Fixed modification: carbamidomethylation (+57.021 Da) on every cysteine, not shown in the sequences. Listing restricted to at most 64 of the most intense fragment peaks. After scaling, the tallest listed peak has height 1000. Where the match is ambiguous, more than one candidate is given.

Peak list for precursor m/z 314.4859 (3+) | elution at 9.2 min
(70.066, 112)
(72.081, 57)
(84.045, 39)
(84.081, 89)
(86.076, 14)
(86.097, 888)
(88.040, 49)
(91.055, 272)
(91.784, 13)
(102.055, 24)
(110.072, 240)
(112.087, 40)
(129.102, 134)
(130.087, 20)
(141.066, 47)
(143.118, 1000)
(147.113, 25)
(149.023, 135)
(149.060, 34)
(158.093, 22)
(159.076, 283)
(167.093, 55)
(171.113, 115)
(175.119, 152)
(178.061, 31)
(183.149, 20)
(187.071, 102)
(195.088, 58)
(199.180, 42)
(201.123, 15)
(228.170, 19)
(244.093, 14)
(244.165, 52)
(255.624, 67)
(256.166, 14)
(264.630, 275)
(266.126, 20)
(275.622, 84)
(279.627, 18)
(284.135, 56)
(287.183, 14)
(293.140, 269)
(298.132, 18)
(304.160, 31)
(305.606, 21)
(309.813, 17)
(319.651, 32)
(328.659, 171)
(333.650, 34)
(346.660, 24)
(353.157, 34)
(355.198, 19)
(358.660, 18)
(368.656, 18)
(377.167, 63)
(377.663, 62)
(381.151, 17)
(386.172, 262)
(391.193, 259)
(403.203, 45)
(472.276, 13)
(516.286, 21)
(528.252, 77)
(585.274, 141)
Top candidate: GLDAGHSER (0.99)
Modifications: none
Calculated mass: 940.4363 Da
Mass error: -0.4 ppm
Intensity explained: 76%
Bond coverage: 7 of 8
Taxon: Mus musculus
Specificity: one end was not made by the enzyme
Residues the ladder does not order: G1-L2
Peaks accounted for: 84.05 [immonium E-H2O], 86.10 [immonium L/I], 88.04 [immonium D], 102.06 [immonium E], 110.07 [immonium H], 112.09 [immonium R-NH3], 143.12 [a_2], 158.09 [y_1-NH3], 159.08 [internal DA-CO], 167.09 [internal GH-CO], 171.11 [b_2], 175.12 [y_1], 187.07 [internal DA], 195.09 [internal GH], 244.09 [internal DAG], 255.62 [y_4-H2O²⁺], 264.63 [y_4²⁺], 266.13 [internal AGH], 284.14 [y_5-H2O²⁺], 293.14 [y_5²⁺], 304.16 [y_2], 319.65 [b_7²⁺], 328.66 [y_6²⁺], 353.16 [internal AGHS], 377.17 [y_7-H2O²⁺], 377.66 [y_7-NH3²⁺], 381.15 [internal DAGH], 386.17 [y_7²⁺], 391.19 [y_3], 528.25 [y_4], 585.27 [y_5]

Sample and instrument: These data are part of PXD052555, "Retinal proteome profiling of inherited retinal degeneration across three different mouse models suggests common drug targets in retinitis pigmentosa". Biological source: Mus musculus. Conditions of this sample: material: retina; genotype: Pde6b rd10 homozygous; health: retinitis pigmentosa model; time: postnatal day 38; setting: dark rearing to postnatal day 28, then cyclic light rearing for 9 days; sex: female. Digestion of the proteins employed trypsin. Spectra were acquired by HCD fragmentation; the instrument was Q Exactive.